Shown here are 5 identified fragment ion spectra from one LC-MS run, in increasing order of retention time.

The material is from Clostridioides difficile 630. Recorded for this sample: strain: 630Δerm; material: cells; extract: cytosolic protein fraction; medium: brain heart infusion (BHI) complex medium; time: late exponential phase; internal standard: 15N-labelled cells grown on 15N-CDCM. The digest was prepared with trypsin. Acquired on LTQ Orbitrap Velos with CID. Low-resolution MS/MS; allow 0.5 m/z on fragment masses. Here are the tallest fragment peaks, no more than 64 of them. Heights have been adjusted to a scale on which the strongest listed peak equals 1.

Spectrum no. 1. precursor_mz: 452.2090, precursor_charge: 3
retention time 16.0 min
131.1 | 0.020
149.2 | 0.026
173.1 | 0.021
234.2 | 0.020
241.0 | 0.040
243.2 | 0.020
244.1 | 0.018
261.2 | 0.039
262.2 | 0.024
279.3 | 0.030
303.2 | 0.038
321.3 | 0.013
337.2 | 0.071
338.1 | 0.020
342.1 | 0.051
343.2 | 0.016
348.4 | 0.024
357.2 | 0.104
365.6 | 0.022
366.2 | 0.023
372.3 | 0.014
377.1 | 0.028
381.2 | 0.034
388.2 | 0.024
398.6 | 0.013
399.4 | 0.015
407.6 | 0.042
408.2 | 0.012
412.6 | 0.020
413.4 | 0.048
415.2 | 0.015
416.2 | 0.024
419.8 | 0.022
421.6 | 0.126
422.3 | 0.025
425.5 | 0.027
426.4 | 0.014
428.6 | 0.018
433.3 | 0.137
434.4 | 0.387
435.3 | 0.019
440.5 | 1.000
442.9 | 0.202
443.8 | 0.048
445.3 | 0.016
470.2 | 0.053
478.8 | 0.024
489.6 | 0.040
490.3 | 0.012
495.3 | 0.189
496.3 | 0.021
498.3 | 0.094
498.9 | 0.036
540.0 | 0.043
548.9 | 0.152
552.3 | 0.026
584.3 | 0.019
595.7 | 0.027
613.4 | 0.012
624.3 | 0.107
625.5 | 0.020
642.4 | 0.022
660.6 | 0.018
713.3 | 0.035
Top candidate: EETKNEENFSK
Reliability: 0.99
Calculated mass: 1353.6048 Da; Precursor mass error: +0.2 ppm; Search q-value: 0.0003; From protein: Phosphoglycerate kinase (pgk, Q181T8); Neutral mass: 1353.605 Da
Assignments:
131.1 | 0.020 <?>
149.2 | 0.026 <?>
173.1 | 0.021 <?>
234.2 | 0.020 <?>
241.0 | 0.040 <?>
243.2 | 0.020 <?>
244.1 | 0.018 <?>
261.2 | 0.039 <?>
262.2 | 0.024 <?>
279.3 | 0.030 <?>
303.2 | 0.038 <?>
321.3 | 0.013 <?>
337.2 | 0.071 <?>
338.1 | 0.020 <?>
342.1 | 0.051 <b3-H2O>
343.2 | 0.016 <?>
348.4 | 0.024 <?>
357.2 | 0.104 <b6-H2O++>
365.6 | 0.022 <?>
366.2 | 0.023 <?>
372.3 | 0.014 <?>
377.1 | 0.028 <?>
381.2 | 0.034 <y3>
388.2 | 0.024 <?>
398.6 | 0.013 <?>
399.4 | 0.015 <?>
407.6 | 0.042 <?>
408.2 | 0.012 <?>
412.6 | 0.020 <?>
413.4 | 0.048 <?>
415.2 | 0.015 <?>
416.2 | 0.024 <?>
419.8 | 0.022 <?>
421.6 | 0.126 <b7-H2O++>
422.3 | 0.025 <?>
425.5 | 0.027 <?>
426.4 | 0.014 <?>
428.6 | 0.018 <?>
433.3 | 0.137 <?>
434.4 | 0.387 <y7++>
435.3 | 0.019 <?>
440.5 | 1.000 <?>
442.9 | 0.202 <?>
443.8 | 0.048 <?>
445.3 | 0.016 <?>
470.2 | 0.053 <?>
478.8 | 0.024 <?>
489.6 | 0.040 <?>
490.3 | 0.012 <?>
495.3 | 0.189 <y4>
496.3 | 0.021 <y4 iso1>
498.3 | 0.094 <y8++>
498.9 | 0.036 <?>
540.0 | 0.043 <?>
548.9 | 0.152 <y9++>
552.3 | 0.026 <?>
584.3 | 0.019 <?>
595.7 | 0.027 <?>
613.4 | 0.012 <?>
624.3 | 0.107 <y5>
625.5 | 0.020 <y5 iso1>
642.4 | 0.022 <?>
660.6 | 0.018 <?>
713.3 | 0.035 <?>

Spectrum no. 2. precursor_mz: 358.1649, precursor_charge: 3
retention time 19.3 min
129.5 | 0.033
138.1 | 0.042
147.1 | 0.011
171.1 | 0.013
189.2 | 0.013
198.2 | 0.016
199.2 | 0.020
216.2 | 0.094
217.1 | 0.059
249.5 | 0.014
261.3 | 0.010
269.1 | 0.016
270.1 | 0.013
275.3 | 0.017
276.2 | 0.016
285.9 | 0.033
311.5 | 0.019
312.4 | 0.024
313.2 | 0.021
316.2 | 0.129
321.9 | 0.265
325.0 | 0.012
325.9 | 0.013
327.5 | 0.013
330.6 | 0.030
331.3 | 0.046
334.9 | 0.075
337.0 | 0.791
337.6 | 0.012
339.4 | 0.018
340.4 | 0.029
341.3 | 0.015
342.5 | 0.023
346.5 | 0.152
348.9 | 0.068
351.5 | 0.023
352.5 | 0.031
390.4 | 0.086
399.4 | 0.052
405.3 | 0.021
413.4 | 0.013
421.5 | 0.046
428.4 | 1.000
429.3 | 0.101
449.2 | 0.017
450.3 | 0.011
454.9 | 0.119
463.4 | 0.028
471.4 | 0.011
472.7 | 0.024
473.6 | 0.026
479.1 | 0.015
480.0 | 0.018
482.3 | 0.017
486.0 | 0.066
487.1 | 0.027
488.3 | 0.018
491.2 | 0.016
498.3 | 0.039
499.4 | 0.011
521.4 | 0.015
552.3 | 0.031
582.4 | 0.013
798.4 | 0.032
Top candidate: M(+15.99)QEFMDKK
Reliability: 0.90
Calculated mass: 1071.4729 Da; Precursor mass error: -0.0 ppm; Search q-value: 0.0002; From protein: Proline--tRNA ligase 2 (proS2, Q18CD7); Neutral mass: 1071.473 Da
Assignments:
129.5 | 0.033 <?>
138.1 | 0.042 <?>
147.1 | 0.011 <?>
171.1 | 0.013 <?>
189.2 | 0.013 <?>
198.2 | 0.016 <?>
199.2 | 0.020 <?>
216.2 | 0.094 <?>
217.1 | 0.059 <?>
249.5 | 0.014 <?>
261.3 | 0.010 <?>
269.1 | 0.016 <?>
270.1 | 0.013 <?>
275.3 | 0.017 <?>
276.2 | 0.016 <?>
285.9 | 0.033 <?>
311.5 | 0.019 <?>
312.4 | 0.024 <?>
313.2 | 0.021 <?>
316.2 | 0.129 <?>
321.9 | 0.265 <?>
325.0 | 0.012 <?>
325.9 | 0.013 <?>
327.5 | 0.013 <?>
330.6 | 0.030 <?>
331.3 | 0.046 <?>
334.9 | 0.075 <y5++>
337.0 | 0.791 <?>
337.6 | 0.012 <?>
339.4 | 0.018 <?>
340.4 | 0.029 <?>
341.3 | 0.015 <?>
342.5 | 0.023 <?>
346.5 | 0.152 <?>
348.9 | 0.068 <?>
351.5 | 0.023 <?>
352.5 | 0.031 <?>
390.4 | 0.086 <y3>
399.4 | 0.052 <y6++>
405.3 | 0.021 <b3>
413.4 | 0.013 <?>
421.5 | 0.046 <?>
428.4 | 1.000 <?>
429.3 | 0.101 <?>
449.2 | 0.017 <?>
450.3 | 0.011 <?>
454.9 | 0.119 <?>
463.4 | 0.028 <y7++>
471.4 | 0.011 <?>
472.7 | 0.024 <?>
473.6 | 0.026 <?>
479.1 | 0.015 <?>
480.0 | 0.018 <?>
482.3 | 0.017 <?>
486.0 | 0.066 <?>
487.1 | 0.027 <?>
488.3 | 0.018 <?>
491.2 | 0.016 <?>
498.3 | 0.039 <?>
499.4 | 0.011 <?>
521.4 | 0.015 <?>
552.3 | 0.031 <b4>
582.4 | 0.013 <?>
798.4 | 0.032 <b6>

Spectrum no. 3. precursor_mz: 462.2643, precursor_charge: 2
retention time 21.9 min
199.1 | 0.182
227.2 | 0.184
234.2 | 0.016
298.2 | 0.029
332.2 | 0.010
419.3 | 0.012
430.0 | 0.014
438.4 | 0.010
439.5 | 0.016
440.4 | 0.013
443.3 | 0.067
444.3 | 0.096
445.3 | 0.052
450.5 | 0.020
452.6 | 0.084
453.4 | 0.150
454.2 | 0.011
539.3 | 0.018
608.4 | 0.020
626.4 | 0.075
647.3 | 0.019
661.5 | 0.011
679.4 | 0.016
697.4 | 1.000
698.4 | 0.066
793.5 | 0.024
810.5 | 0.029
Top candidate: IIASTQYK
Reliability: 0.99
Calculated mass: 922.5124 Da; Precursor mass error: +1.8 ppm; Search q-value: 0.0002; From protein: ABC-type transport system,nitrate/sulfonate/taurine extracellular solute-binding protein (CD630_23650, Q185N5); Neutral mass: 922.514 Da
Assignments:
199.1 | 0.182 <a2>
227.2 | 0.184 <b2>
234.2 | 0.016 <?>
298.2 | 0.029 <b3>
332.2 | 0.010 <?>
419.3 | 0.012 <?>
430.0 | 0.014 <?>
438.4 | 0.010 <?>
439.5 | 0.016 <?>
440.4 | 0.013 <?>
443.3 | 0.067 <?>
444.3 | 0.096 <?>
445.3 | 0.052 <?>
450.5 | 0.020 <?>
452.6 | 0.084 <?>
453.4 | 0.150 <precursor-H2O++>
454.2 | 0.011 <?>
539.3 | 0.018 <?>
608.4 | 0.020 <y5-H2O>
626.4 | 0.075 <y5>
647.3 | 0.019 <?>
661.5 | 0.011 <?>
679.4 | 0.016 <y6-H2O>
697.4 | 1.000 <y6>
698.4 | 0.066 <y6 iso1>
793.5 | 0.024 <y7-NH3>
810.5 | 0.029 <y7>

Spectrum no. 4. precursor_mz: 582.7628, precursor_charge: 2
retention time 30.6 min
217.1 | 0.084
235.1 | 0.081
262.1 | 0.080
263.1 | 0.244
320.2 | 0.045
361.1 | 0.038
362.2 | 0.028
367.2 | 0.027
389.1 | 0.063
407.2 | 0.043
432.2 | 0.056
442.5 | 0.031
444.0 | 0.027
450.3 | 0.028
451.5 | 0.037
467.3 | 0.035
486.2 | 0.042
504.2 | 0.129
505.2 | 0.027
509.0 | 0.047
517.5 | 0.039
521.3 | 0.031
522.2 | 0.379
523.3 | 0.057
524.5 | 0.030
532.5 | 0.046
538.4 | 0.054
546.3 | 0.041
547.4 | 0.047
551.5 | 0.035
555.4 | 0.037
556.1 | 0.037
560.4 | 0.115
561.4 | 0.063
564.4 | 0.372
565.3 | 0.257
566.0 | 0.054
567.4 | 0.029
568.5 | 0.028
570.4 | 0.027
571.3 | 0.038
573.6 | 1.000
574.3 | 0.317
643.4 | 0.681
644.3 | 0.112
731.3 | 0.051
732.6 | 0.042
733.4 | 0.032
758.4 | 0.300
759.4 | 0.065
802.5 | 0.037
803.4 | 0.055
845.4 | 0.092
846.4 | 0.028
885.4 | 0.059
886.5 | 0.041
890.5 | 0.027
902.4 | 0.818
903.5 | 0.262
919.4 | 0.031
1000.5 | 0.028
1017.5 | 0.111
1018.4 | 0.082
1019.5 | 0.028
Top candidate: FDGSDPNGLDK
Reliability: 0.99
Calculated mass: 1163.5095 Da; Precursor mass error: +1.3 ppm; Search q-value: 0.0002; From protein: Bifunctional carbon monoxide dehydrogenase/acetyl-CoA synthase, subunit delta (CD630_07250, Q189S1); Neutral mass: 1163.511 Da
Assignments:
217.1 | 0.084 <?>
235.1 | 0.081 <a2>
262.1 | 0.080 <y2>
263.1 | 0.244 <b2>
320.2 | 0.045 <b3>
361.1 | 0.038 <?>
362.2 | 0.028 <?>
367.2 | 0.027 <?>
389.1 | 0.063 <b4-H2O>
407.2 | 0.043 <b4>
432.2 | 0.056 <y4>
442.5 | 0.031 <?>
444.0 | 0.027 <?>
450.3 | 0.028 <?>
451.5 | 0.037 <?>
467.3 | 0.035 <?>
486.2 | 0.042 <?>
504.2 | 0.129 <b5-H2O>
505.2 | 0.027 <b5-H2O iso1>
509.0 | 0.047 <?>
517.5 | 0.039 <?>
521.3 | 0.031 <?>
522.2 | 0.379 <b5>
523.3 | 0.057 <b5 iso1>
524.5 | 0.030 <?>
532.5 | 0.046 <?>
538.4 | 0.054 <?>
546.3 | 0.041 <y5>
547.4 | 0.047 <?>
551.5 | 0.035 <?>
555.4 | 0.037 <?>
556.1 | 0.037 <?>
560.4 | 0.115 <?>
561.4 | 0.063 <?>
564.4 | 0.372 <?>
565.3 | 0.257 <?>
566.0 | 0.054 <?>
567.4 | 0.029 <?>
568.5 | 0.028 <?>
570.4 | 0.027 <?>
571.3 | 0.038 <?>
573.6 | 1.000 <precursor-H2O++>
574.3 | 0.317 <?>
643.4 | 0.681 <y6>
644.3 | 0.112 <y6 iso1>
731.3 | 0.051 <?>
732.6 | 0.042 <?>
733.4 | 0.032 <?>
758.4 | 0.300 <y7>
759.4 | 0.065 <y7 iso1>
802.5 | 0.037 <?>
803.4 | 0.055 <?>
845.4 | 0.092 <y8>
846.4 | 0.028 <y8 iso1>
885.4 | 0.059 <?>
886.5 | 0.041 <?>
890.5 | 0.027 <?>
902.4 | 0.818 <y9>
903.5 | 0.262 <?>
919.4 | 0.031 <?>
1000.5 | 0.028 <?>
1017.5 | 0.111 <y10>
1018.4 | 0.082 <?>
1019.5 | 0.028 <?>

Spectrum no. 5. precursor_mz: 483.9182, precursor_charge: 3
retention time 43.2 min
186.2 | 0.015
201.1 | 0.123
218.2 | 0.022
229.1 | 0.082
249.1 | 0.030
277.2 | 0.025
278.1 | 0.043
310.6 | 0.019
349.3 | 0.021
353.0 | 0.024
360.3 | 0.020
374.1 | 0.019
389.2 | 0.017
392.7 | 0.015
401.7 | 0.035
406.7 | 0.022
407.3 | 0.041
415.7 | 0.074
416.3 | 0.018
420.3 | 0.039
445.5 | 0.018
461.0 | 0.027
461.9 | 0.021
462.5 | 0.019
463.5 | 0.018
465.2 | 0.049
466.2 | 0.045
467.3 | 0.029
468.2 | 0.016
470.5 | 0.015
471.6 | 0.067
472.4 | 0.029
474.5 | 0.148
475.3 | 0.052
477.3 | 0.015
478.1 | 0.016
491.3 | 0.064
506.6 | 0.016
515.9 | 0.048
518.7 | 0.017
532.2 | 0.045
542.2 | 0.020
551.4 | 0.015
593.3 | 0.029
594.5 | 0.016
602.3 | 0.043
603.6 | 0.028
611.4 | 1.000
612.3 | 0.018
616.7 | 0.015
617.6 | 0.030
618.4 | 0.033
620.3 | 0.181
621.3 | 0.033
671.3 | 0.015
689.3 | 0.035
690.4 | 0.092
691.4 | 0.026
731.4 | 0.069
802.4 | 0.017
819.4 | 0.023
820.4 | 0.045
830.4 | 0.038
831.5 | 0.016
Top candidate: DLGKPYGVEAAMAK
Reliability: 0.99
Calculated mass: 1448.7334 Da; Precursor mass error: -0.4 ppm; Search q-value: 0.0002; From protein: Butyryl-CoA dehydrogenase (bcd2, Q18AQ1); Neutral mass: 1448.733 Da
Assignments:
186.2 | 0.015 <?>
201.1 | 0.123 <a2 or y2-NH3>
218.2 | 0.022 <y2>
229.1 | 0.082 <b2>
249.1 | 0.030 <?>
277.2 | 0.025 <?>
278.1 | 0.043 <?>
310.6 | 0.019 <?>
349.3 | 0.021 <y3>
353.0 | 0.024 <?>
360.3 | 0.020 <y7++>
374.1 | 0.019 <?>
389.2 | 0.017 <?>
392.7 | 0.015 <?>
401.7 | 0.035 <?>
406.7 | 0.022 <?>
407.3 | 0.041 <?>
415.7 | 0.074 <b8++>
416.3 | 0.018 <?>
420.3 | 0.039 <y4>
445.5 | 0.018 <?>
461.0 | 0.027 <?>
461.9 | 0.021 <?>
462.5 | 0.019 <?>
463.5 | 0.018 <?>
465.2 | 0.049 <?>
466.2 | 0.045 <?>
467.3 | 0.029 <?>
468.2 | 0.016 <?>
470.5 | 0.015 <?>
471.6 | 0.067 <?>
472.4 | 0.029 <?>
474.5 | 0.148 <?>
475.3 | 0.052 <?>
477.3 | 0.015 <?>
478.1 | 0.016 <?>
491.3 | 0.064 <y5>
506.6 | 0.016 <?>
515.9 | 0.048 <b10++>
518.7 | 0.017 <?>
532.2 | 0.045 <?>
542.2 | 0.020 <?>
551.4 | 0.015 <?>
593.3 | 0.029 <?>
594.5 | 0.016 <?>
602.3 | 0.043 <?>
603.6 | 0.028 <?>
611.4 | 1.000 <y12++>
612.3 | 0.018 <?>
616.7 | 0.015 <?>
617.6 | 0.030 <?>
618.4 | 0.033 <?>
620.3 | 0.181 <y6>
621.3 | 0.033 <y6 iso1>
671.3 | 0.015 <?>
689.3 | 0.035 <?>
690.4 | 0.092 <?>
691.4 | 0.026 <?>
731.4 | 0.069 <b7>
802.4 | 0.017 <?>
819.4 | 0.023 <?>
820.4 | 0.045 <?>
830.4 | 0.038 <b8>
831.5 | 0.016 <b8 iso1>